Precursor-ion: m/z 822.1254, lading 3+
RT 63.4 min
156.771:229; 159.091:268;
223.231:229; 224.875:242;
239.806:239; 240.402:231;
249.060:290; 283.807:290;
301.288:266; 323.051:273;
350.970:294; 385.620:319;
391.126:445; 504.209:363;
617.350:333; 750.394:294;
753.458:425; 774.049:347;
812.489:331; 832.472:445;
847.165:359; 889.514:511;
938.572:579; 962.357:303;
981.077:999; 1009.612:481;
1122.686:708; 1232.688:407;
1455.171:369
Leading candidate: DAM[+15.9949]GILAIDNAAAVLAGKPALTPVR, probable, 90%
Mods: oxidation on M3; Precursor error: +1.0 ppm; Cleavages seen: 7 of 24; Order not fixed by the main ion series: D1-G4, L6-I8, D9-V14, G17-K18, P19-R25
Peak identities: {"391.13": "b4", "504.21": "b5", "753.46": "y7", "832.47": "y17^2", "938.57": "y9", "981.08": "y20^2", "1009.61": "y10", "1122.69": "y11"}

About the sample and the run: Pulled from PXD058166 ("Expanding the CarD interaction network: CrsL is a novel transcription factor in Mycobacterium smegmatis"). Organism of origin: Mycolicibacterium smegmatis. Conditions of this sample: material: cells; genotype: ApeB-FLAG; treatment: anhydrotetracycline induction; dose: 10 ng/mL anhydrotetracycline; time: stationary phase (24 h); medium: Middlebrook 7H9 with 0.2% glycerol and 0.05% Tween 80; extract: anti-FLAG immunoprecipitation eluate. Protease for the digest: trypsin. MS instrument: Orbitrap Fusion Lumos | fragmentation: HCD.